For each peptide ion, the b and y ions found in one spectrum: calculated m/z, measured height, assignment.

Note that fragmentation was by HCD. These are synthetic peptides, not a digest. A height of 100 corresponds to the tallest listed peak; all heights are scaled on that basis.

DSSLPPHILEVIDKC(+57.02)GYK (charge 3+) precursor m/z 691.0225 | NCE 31
834.943/100 "y14^2"
786.416/18 "y13^2"
737.890/17 "y12^2"
290.098/10 "b3"
655.323/9 "y5"
1224.629/9 "y10"
770.350/8 "y6"
883.434/7 "y7"
203.066/7 "b2"
527.228/6 "y4"
1111.545/5 "y9"
982.503/5 "y8"
891.485/4 "y15^2"
1337.713/3 "y11"
367.198/3 "y3"
147.113/3 "y1"
935.001/3 "y16^2"
491.755/2 "y8^2"
669.360/2 "y11^2"
403.182/2 "b4"
310.176/2 "y2"
1089.557/2 "b10"
442.221/1 "y7^2"
1188.626/1 "b11"
1474.772/1 "y12"

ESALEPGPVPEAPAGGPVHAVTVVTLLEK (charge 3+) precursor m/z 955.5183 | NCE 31
993.057/100 "y20^2"
1168.155/72 "y24^2"
288.119/30 "b3"
844.491/25 "y17^2"
401.203/18 "b4"
880.009/14 "y18^2"
1687.974/12 "y17"
530.246/11 "b5"
603.371/10 "y5"
1072.661/8 "y10"
1119.628/8 "y23^2"
902.556/7 "y8"
1091.118/7 "y22^2"
389.239/7 "y3"
1001.624/7 "y9"
702.440/6 "y6"
1985.107/6 "y20"
605.364/5 "y11^2"
1209.720/5 "y11"
276.155/5 "y2"
502.324/4 "y4"
703.424/4 "y13^2"
944.531/3 "y19^2"
1405.841/3 "y13"
760.446/3 "y15^2"
217.082/3 "b2"
1519.884/3 "y15"
1759.011/3 "y18"
801.508/3 "y7"
147.113/3 "y1"
1462.863/2 "y14"
1042.591/2 "y21^2"
795.964/2 "y16^2"
731.935/1 "y14^2"
1232.676/1 "y25^2"
684.320/1 "b7"
1590.921/1 "y16"
982.000/1 "b21^2"
1888.054/1 "y19"

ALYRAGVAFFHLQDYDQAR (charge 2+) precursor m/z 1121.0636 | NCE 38
374.215/100 "y3"
652.305/77 "y5"
175.119/53 "y1"
1096.594/28 "b10"
1145.533/19 "y9"
504.293/19 "b4"
949.525/17 "b9"
1008.474/15 "y8"
1589.822/14 "b14"
1233.653/14 "b11"
802.457/13 "b8"
795.415/12 "b14^2"
1510.707/11 "y12"
1292.602/10 "y10"
617.330/10 "b11^2"
767.332/9 "y6"
489.242/6 "y4"
185.128/5 "b2"
895.390/5 "y7"
246.156/5 "y2"
1346.737/5 "b12"
673.872/4 "b12^2"
575.330/4 "b5"
934.460/4 "b16^2"

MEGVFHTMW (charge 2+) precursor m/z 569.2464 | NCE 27
205.097/100 "y1"
877.403/60 "y7"
261.090/38 "b2"
1006.445/24 "y8"
721.313/13 "y5"
574.244/9 "y4"
318.112/8 "b3"
820.381/6 "y6"
802.355/5 "b7"
701.308/4 "b6"

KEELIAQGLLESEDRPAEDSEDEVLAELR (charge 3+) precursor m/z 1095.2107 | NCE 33
1336.138/100 "y24^2"
864.924/55 "y15^2"
1236.590/48 "y22^2"
288.203/35 "y2"
1030.474/31 "y18^2"
1292.599/31 "b23^2"
613.356/29 "b5"
1160.579/28 "y10"
175.119/27 "y1"
1513.744/26 "y27^2"
829.478/26 "y7"
1300.620/25 "y23^2"
1392.680/24 "y25^2"
387.187/16 "b3"
1151.538/16 "y20^2"
500.271/15 "b4"
684.393/14 "b6"
258.145/13 "b2"
922.437/12 "y16^2"
812.451/11 "b7"

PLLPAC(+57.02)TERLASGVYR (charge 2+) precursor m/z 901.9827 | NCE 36
211.144/100 "b2"
175.119/49 "y1"
740.372/43 "y13^2"
324.228/15 "b3"
765.425/13 "y7"
652.341/12 "y6"
652.349/12 "b6"
461.267/7 "y8^2"
338.182/6 "y2"
796.914/4 "y14^2"

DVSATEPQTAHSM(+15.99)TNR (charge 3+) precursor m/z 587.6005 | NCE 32
579.770/100 "y10^2"
773.849/31 "y14^2"
215.103/24 "b2"
694.815/18 "y12^2"
1158.532/17 "y10"
761.336/11 "y6"
933.421/10 "y8"
730.333/9 "y13^2"
624.277/7 "y5"
302.135/6 "b3"
832.373/6 "y7"
644.291/5 "y11^2"
1061.479/3 "y9"
467.214/3 "y8^2"
531.243/3 "y9^2"
390.210/2 "y3"
537.245/2 "y4"
381.172/2 "y6^2"
175.119/2 "y1"
373.172/1 "b4"
474.219/1 "b5"
1287.575/1 "y11"
289.162/1 "y2"
416.690/1 "y7^2"

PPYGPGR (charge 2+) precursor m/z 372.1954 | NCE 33
646.331/100 "y6"
549.278/60 "y5"
386.215/57 "y4"
323.669/42 "y6^2"
175.119/15 "y1"
329.193/11 "y3"
232.140/3 "y2"
195.113/3 "b2"

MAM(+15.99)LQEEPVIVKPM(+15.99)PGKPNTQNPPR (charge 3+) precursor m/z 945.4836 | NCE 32
350.120/100 "b3"
923.469/53 "y8"
1385.717/45 "b12"
1449.727/42 "y13"
1205.639/38 "y11"
993.551/36 "y18^2"
725.367/27 "y13^2"
369.224/22 "y3"
1122.594/20 "y20^2"
203.085/17 "b2"
463.204/17 "b4"
895.491/16 "y16^2"
591.263/15 "b5"
1058.073/14 "y19^2"
1186.623/14 "y21^2"
483.267/13 "y4"
603.323/13 "y11^2"

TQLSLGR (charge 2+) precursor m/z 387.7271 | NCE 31
545.341/100 "y5"
432.257/46 "y4"
230.114/37 "b2"
232.140/9 "y2"
175.119/9 "y1"
345.224/8 "y3"
673.399/5 "y6"
343.198/2 "b3"
216.632/1 "y4^2"
337.203/1 "y6^2"
430.230/1 "b4"